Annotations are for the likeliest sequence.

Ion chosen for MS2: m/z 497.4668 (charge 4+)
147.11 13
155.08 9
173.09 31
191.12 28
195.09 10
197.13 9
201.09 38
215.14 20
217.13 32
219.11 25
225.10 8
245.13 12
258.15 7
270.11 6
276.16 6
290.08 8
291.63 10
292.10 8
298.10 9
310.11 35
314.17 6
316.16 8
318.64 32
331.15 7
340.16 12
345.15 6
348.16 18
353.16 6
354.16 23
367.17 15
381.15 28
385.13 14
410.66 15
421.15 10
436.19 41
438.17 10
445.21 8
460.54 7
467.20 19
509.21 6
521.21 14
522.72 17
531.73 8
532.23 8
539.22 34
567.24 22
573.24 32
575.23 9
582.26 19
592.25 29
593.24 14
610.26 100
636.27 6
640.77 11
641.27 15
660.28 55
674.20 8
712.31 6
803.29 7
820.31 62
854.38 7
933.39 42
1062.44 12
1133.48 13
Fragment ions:
147.11: y1 +K
276.16: y2 +E
436.19: y3 +C[+57.0215]
573.24: y4 +H
660.28: y5 +S
820.31: y6 +C[+57.0215]
410.66: y6++
933.39: y7 +L
467.20: y7++
1062.44: y8 +E
531.73: y8++
1133.48: y9 +A
567.24: y9++
640.77: y10++ +F
367.17: b3 +TQH
539.22: b5 +GD
270.11: b5++
610.26: b6 +A
354.16: b7++ +P
854.38: b8 +F
258.15: y2-H2O
803.29: y6-NH3
522.72: y8-H2O++
521.21: b5-H2O
592.25: b6-H2O
345.15: b7-H2O++
582.26: a6
173.09: internal AE-CO
191.12: internal FA-CO
195.09: internal HG
201.09: internal AE
217.13: internal PF-CO
219.11: internal FA
225.10: internal SH
245.13: internal PF
290.08: internal C[+57.0215]E
298.10: internal HC[+57.0215]
310.11: internal HGD
314.17: internal AEL
316.16: internal APF
348.16: internal FAE
381.15: internal HGDA
438.17: internal QHGD
445.21: internal PFAE
532.23: y8++ 13C
641.27: y10++ 13C
Putative peptide: TQHGDAPFAELC[+57.0215]SHC[+57.0215]EK
Confidence: firm, 99%
Modified residues: carbamidomethylation on C12 and carbamidomethylation on C15; Intensity explained: 83%; Bonds covered: 13 of 16; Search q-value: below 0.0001; Neutral mass: 1985.838 Da

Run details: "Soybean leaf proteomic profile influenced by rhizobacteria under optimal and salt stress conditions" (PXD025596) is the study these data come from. Material from Glycine max was analysed. Experimental condition: material: leaf; setting: growth chamber, vermiculite; time: 28 days after planting. enzyme=trypsin. Analysis was carried out on Q Exactive HF.